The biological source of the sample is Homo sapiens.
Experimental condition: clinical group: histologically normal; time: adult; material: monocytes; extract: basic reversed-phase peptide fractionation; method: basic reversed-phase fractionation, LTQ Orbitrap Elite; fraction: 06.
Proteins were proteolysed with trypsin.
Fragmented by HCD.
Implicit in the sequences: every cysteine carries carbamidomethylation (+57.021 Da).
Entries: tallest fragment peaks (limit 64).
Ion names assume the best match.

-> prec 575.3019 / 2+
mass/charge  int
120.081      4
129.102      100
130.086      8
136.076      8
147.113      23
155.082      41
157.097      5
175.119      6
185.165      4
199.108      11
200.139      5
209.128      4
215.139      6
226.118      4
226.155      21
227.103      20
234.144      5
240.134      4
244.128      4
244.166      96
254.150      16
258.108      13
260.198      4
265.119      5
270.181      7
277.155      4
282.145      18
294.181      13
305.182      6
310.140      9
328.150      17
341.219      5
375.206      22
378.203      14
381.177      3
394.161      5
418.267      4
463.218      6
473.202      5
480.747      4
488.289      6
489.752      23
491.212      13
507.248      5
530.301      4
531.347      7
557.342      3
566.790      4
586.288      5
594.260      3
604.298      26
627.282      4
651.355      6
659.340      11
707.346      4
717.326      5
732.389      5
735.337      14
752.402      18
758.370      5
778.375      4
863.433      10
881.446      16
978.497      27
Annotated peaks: {"y(1) +K": 147.11, "y(2) +P": 244.17, "y(3) +M": 375.21, "y(4) +L": 488.29, "y(5) +Y": 651.36, "y(6) +T": 752.40, "y(7) +E": 881.45, "y(8) +P": 978.50, "y(8)^2": 489.75, "y(1)-H2O": 129.10, "y(1)-NH3": 130.09, "y(2)-H2O": 226.16, "y(7)-H2O": 863.43, "y(8)-H2O^2": 480.75, "b(3)-NH3": 381.18, "b(6)-NH3": 758.37, "precursor-NH3^2": 566.79, "int PET-H2O": 310.14, "int PET": 328.15, "int TYL": 378.20, "int ETY": 394.16, "int PETY": 491.21, "int ETYL": 507.25, "int PETYL": 604.30, "int PETYLM": 735.34, "immonium Y": 136.08}
Call: (carb)-KPETYLMPK
Est. probability: 99%
Modifications: carbamylation on the N-terminus | Chemical formula: C52H84N12O15S | Theoretical neutral mass: 1148.5900 Da | Bond coverage: 8 of 8